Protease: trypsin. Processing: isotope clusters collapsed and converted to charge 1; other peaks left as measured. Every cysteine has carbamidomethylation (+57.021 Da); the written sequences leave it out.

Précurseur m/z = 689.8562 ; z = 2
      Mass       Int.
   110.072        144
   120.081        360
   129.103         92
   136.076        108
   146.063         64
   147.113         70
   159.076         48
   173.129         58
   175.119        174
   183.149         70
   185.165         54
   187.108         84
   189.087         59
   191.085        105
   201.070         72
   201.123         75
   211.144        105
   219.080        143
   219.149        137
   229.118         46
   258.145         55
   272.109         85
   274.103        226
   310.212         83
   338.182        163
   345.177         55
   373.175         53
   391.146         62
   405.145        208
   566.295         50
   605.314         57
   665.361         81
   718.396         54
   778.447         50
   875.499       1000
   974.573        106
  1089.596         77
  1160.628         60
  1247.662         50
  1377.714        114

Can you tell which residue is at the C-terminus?
Arginine, symbol R.

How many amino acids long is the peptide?
Number of residues: 12.

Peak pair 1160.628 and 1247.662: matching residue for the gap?
Gap of 87.034 observed, consistent with residue mass 87.032 for serine (S).

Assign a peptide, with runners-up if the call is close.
{"MSADVPLVVEYR": 0.99}

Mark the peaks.
y(1) (175.119), y(2) (338.182), y(4) (566.295), y(5) (665.361), y(6) (778.447), y(7) (875.499), y(8) (974.573), y(9) (1089.596), y(10) (1160.628), y(11) (1247.662), b(2) (219.080), b(4) (405.145), b(2)-H2O (201.070), b(3)-H2O (272.109), a(2) (191.085), int. SA (159.076), int. PL-CO (183.149), int. VE-CO (201.123), int. PL (211.144), int. VE (229.118), int. SAD (274.103), int. VPL (310.212), int. SADV (373.175), imm(Y) (136.076)

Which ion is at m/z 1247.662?
At m/z 1247.662 the ion is y(11), which denotes the last 11 residues (SADVPLVVEYR), charge 1+.

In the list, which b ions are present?
b2 and b4.

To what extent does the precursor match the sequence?
That is an error of +1.2 ppm, since the calculated m/z is 689.8554.